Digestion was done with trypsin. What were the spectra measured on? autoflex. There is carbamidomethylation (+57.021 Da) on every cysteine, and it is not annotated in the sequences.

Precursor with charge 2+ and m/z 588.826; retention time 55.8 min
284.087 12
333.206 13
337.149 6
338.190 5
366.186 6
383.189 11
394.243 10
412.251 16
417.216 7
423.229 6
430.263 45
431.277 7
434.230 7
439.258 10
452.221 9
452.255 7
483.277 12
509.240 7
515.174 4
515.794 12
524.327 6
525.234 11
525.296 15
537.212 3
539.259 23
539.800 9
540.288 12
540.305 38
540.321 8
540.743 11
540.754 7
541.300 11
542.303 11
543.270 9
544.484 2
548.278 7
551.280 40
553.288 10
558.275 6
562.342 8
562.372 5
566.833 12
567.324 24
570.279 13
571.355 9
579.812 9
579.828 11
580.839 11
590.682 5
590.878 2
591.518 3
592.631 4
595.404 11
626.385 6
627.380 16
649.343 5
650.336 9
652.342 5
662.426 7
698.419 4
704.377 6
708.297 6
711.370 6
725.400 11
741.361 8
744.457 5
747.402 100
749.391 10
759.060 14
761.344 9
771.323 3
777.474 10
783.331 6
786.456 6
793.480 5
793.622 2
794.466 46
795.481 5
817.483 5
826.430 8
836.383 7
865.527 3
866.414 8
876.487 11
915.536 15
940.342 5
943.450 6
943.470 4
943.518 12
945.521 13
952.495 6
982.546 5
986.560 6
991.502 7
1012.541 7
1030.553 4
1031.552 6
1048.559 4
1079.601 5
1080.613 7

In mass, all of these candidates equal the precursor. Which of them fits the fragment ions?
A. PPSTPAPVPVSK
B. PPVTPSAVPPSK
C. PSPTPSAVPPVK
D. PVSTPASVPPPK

The answer is A.

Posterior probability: 99%
Peaks accounted for: 333.21 y_3 | 383.19 b_4 | 412.25 y_4-H2O | 430.26 y_4 | 439.26 y_9-H2O^2 | 540.31 y_11^2 | 551.28 b_6 | 579.83 p-H2O^2 | 626.39 y_6 | 747.40 b_8 | 794.47 y_8 | 826.43 b_9-H2O | 943.52 b_10 | 982.55 y_10 | 1012.54 b_11-H2O | 1030.55 b_11 | 1079.60 y_11